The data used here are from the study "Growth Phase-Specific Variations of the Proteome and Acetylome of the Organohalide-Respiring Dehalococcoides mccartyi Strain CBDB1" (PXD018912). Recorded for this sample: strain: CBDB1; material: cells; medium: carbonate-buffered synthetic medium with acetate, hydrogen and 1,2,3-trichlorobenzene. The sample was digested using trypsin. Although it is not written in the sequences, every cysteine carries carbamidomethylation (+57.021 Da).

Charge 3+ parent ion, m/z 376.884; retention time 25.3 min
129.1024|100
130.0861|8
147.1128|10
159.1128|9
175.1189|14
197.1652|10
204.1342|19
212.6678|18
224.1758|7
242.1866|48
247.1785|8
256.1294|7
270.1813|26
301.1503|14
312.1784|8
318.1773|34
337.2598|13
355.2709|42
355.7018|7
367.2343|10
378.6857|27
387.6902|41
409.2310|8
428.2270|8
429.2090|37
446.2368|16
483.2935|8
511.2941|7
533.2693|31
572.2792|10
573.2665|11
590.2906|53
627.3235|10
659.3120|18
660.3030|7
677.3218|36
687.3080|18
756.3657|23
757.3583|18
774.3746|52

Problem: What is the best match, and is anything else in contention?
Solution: LKIPSGSQNGK
Probability correct: 99%

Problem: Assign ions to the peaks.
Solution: {"147.1128": "y1", "204.1342": "y2", "318.1773": "y3", "446.2368": "y4", "533.2693": "y5", "590.2906": "y6", "677.3218": "y7", "774.3746": "y8", "387.6902": "y8++", "242.1866": "b2", "355.2709": "b3", "270.1813": "b5++", "129.1024": "y1-H2O", "130.0861": "y1-NH3", "301.1503": "y3-NH3", "428.2270": "y4-H2O", "429.2090": "y4-NH3", "572.2792": "y6-H2O", "573.2665": "y6-NH3", "659.3120": "y7-H2O", "756.3657": "y8-H2O", "378.6857": "y8-H2O++", "224.1758": "b2-H2O", "337.2598": "b3-H2O"}

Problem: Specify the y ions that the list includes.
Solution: y1, y2, y3, y4, y5, y6, y7 and y8.

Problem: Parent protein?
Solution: Chaperone protein DnaJ (dnaJ, A0A916KN21), residues 294 to 304.